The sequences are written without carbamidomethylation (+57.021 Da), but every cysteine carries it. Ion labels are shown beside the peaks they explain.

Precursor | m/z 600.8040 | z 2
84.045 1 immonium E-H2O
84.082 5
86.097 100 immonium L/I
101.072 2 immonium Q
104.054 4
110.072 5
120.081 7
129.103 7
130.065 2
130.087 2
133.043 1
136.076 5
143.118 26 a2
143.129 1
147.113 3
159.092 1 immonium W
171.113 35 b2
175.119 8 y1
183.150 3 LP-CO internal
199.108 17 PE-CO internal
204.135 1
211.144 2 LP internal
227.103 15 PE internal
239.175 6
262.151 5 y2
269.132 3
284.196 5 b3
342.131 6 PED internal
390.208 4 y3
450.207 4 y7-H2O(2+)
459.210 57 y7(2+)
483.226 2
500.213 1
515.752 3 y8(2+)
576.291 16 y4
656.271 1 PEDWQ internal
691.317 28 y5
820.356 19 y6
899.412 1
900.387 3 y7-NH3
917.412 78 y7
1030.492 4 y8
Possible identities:
  GLLPEDWQSR - 99%
Chemical formula: C53H81N15O17 | Calculated monoisotopic mass: 1199.5935 Da | Precursor error: -0.0 ppm | Share of listed intensity explained: 89% | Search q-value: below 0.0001 | Protein's organism: Paracoccus denitrificans | Residues the ladder does not order: G1-L2

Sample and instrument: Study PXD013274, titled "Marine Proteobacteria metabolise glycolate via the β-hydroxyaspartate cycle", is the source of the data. Sampled organism(s): Paracoccus denitrificans PD1222. Proteins were proteolysed with trypsin. MS instrument: Q Exactive.